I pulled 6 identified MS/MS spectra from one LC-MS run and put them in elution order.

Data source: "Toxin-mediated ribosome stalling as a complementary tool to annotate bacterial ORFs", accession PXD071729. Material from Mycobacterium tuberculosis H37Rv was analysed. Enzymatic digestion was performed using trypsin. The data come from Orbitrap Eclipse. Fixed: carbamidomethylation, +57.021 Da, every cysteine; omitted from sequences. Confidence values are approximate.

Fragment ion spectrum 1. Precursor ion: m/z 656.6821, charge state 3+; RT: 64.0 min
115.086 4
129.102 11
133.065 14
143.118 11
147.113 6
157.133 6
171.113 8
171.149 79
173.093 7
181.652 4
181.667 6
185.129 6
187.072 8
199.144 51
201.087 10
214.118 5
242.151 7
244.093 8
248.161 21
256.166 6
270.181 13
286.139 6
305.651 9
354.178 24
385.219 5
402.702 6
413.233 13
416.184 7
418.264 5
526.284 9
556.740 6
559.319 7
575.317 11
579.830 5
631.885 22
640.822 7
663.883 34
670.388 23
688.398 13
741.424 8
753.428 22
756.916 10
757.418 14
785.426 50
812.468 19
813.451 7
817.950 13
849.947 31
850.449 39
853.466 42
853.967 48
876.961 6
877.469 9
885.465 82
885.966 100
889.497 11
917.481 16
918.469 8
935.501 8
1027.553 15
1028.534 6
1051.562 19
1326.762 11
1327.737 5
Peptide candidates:
* GSDRPPPPLPEHIVEATR (fairly high)
Explained intensity: 14%
Precursor neutral mass: 1967.024 Da
Peak assignments:
m/z 575.317: y(5)
m/z 688.398: y(6)
m/z 413.233: y(7)++
m/z 1051.562: y(9)
m/z 526.284: y(9)++
m/z 416.184: b(4)
m/z 305.651: b(6)++
m/z 354.178: b(7)++
m/z 402.702: b(8)++
m/z 917.481: b(9)
m/z 640.822: b(12)++
m/z 670.388: y(6)-H2O

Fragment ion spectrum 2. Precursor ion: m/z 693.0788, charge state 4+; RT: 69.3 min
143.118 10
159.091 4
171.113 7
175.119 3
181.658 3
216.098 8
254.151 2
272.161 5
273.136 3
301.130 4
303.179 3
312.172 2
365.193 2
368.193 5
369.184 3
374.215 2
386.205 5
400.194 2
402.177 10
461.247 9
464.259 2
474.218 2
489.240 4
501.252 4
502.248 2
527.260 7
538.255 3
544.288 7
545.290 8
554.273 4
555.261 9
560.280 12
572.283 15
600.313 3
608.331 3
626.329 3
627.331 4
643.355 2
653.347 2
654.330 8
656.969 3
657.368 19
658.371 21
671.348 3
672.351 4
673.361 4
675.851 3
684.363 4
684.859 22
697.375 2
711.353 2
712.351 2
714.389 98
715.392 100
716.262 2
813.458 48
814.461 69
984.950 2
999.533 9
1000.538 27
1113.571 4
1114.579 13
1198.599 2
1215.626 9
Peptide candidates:
* NLHVWAGECHVHAGINGDELADQAR (fairly high)
Explained intensity: 7%
Precursor neutral mass: 2768.286 Da
Peak assignments:
m/z 175.119: y(1)
m/z 374.215: y(3)
m/z 489.240: y(4)
m/z 560.280: y(5)
m/z 673.361: y(6)
m/z 365.193: b(3)
m/z 464.259: b(4)
m/z 402.177: b(10)+++
m/z 159.091: imm W
Further peaks fit a co-eluting peptide: AVTNWVGPVGTGAR/2 at m/z 692.87, with b(2) 171.113, b(3) 272.161, y(3) 303.179, b(4) 386.205, y(5) 461.247, b(5) 572.283, y(7) 657.368, b(6) 671.348, y(8) 714.389, y(9) 813.458, y(10) 999.533, y(11) 1113.571

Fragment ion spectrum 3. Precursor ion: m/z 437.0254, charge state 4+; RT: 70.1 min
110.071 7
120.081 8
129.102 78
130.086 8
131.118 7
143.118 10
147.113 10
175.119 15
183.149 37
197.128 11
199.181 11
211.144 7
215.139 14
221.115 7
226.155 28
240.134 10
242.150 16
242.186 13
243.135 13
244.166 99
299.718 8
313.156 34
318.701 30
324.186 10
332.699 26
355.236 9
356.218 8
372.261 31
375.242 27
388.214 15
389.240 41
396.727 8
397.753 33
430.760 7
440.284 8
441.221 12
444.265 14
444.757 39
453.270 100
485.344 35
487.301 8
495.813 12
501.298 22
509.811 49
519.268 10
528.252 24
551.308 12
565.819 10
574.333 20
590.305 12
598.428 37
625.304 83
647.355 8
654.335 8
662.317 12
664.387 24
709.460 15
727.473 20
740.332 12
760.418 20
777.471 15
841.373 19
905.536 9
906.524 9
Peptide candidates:
* KRHEILQLELLKPK (high)
Explained intensity: 61%
Precursor neutral mass: 1744.072 Da
Peak assignments:
m/z 147.113: y(1)
m/z 244.166: y(2)
m/z 372.261: y(3)
m/z 485.344: y(4)
m/z 598.428: y(5)
m/z 299.718: y(5)++
m/z 727.473: y(6)
m/z 551.308: b(4)
m/z 664.387: b(5)
m/z 332.699: b(5)++
m/z 777.471: b(6)
m/z 389.240: b(6)++
m/z 905.536: b(7)
m/z 453.270: b(7)++
m/z 509.811: b(8)++
m/z 574.333: b(9)++
m/z 129.102: y(1)-H2O
m/z 130.086: y(1)-NH3
m/z 226.155: y(2)-H2O
m/z 355.236: y(3)-NH3
m/z 709.460: y(6)-H2O
m/z 324.186: b(5)-NH3++
m/z 444.265: b(7)-H2O++
m/z 444.757: b(7)-NH3++
m/z 501.298: b(8)-NH3++
m/z 565.819: b(9)-NH3++
m/z 215.139: internal EI-CO
m/z 242.150: internal LQ
m/z 242.186: internal LK
m/z 243.135: internal EI
m/z 356.218: internal EIL
m/z 110.071: imm H

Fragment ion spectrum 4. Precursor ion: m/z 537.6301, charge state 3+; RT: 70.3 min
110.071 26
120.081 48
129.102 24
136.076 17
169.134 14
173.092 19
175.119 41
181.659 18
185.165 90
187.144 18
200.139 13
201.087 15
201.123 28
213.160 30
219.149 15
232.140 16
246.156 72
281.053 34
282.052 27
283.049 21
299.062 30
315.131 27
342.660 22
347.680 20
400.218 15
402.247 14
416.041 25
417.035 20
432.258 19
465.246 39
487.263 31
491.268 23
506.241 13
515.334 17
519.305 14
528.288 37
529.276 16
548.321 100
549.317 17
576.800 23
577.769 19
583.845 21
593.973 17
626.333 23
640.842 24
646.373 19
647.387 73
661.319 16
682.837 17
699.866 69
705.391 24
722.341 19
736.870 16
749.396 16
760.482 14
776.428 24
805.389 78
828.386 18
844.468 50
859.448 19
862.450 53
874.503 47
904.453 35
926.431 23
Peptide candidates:
* LVFVNGHGGNVGALTR (fairly high)
Explained intensity: 24%
Precursor neutral mass: 1609.868 Da
Peak assignments:
m/z 175.119: y(1)
m/z 844.468: y(9)
m/z 491.268: y(10)++
m/z 576.800: y(12)++
m/z 626.333: y(13)++
m/z 699.866: y(14)++
m/z 749.396: y(15)++
m/z 213.160: b(2)
m/z 185.165: a(2)
m/z 110.071: imm H
m/z 120.081: imm F

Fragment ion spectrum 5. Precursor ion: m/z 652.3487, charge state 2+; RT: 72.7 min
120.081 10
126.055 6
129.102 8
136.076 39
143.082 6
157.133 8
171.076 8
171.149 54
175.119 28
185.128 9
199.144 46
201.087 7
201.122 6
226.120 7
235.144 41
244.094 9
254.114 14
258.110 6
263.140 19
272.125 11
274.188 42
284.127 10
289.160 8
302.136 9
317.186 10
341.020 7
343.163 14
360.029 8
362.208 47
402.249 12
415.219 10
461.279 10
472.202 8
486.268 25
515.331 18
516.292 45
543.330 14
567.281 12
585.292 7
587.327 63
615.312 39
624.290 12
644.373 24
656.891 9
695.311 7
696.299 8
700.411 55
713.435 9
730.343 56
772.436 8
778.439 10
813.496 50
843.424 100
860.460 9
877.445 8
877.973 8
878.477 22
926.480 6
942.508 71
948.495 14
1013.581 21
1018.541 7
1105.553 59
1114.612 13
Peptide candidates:
* VVYVIDEPDVR (high)
Explained intensity: 45%
Precursor neutral mass: 1302.683 Da
Peak assignments:
m/z 175.119: y(1)
m/z 274.188: y(2)
m/z 486.268: y(4)
m/z 615.312: y(5)
m/z 730.343: y(6)
m/z 843.424: y(7)
m/z 1105.553: y(9)
m/z 199.144: b(2)
m/z 362.208: b(3)
m/z 461.279: b(4)
m/z 171.149: a(2)
m/z 235.144: internal VY-CO
m/z 263.140: internal VY
m/z 136.076: imm Y
Further peaks fit a co-eluting peptide: TSTAELLAGNGLR/2 at m/z 651.85, with y(5) 516.292, y(6) 587.327, y(7) 700.411, y(8) 813.496, y(10) 1013.581

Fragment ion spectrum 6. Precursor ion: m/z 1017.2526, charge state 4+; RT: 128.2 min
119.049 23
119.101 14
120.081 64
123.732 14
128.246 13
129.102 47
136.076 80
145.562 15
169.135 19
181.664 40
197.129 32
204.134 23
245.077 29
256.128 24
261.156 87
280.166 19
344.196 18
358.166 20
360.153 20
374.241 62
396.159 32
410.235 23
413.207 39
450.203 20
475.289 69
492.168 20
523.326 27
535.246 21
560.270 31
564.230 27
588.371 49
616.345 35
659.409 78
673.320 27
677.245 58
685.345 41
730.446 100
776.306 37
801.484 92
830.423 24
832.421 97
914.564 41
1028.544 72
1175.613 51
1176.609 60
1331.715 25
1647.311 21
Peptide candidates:
* SGKPTVDFPVFPDYGEDVYYSVSSVATDELAAALTIGGK (fairly high)
Explained intensity: 74%
Precursor neutral mass: 4064.981 Da
Peak assignments:
m/z 204.134: y(2)
m/z 261.156: y(3)
m/z 374.241: y(4)
m/z 475.289: y(5)
m/z 588.371: y(6)
m/z 659.409: y(7)
m/z 730.446: y(8)
m/z 801.484: y(9)
m/z 914.564: y(10)
m/z 685.345: b(7)
m/z 832.421: b(8)
m/z 1028.544: b(10)
m/z 1175.613: b(11)
m/z 129.102: y(1)-H2O
m/z 256.128: b(3)-NH3
m/z 169.135: internal PV-CO
m/z 197.129: internal PV
m/z 245.077: internal ED
m/z 344.196: internal FPV
m/z 360.153: internal DFP
m/z 413.207: internal PTVD
m/z 560.270: internal PTVDF
m/z 677.245: internal PDYGED
m/z 120.081: imm F
m/z 136.076: imm Y
m/z 1176.609: b(11) 13C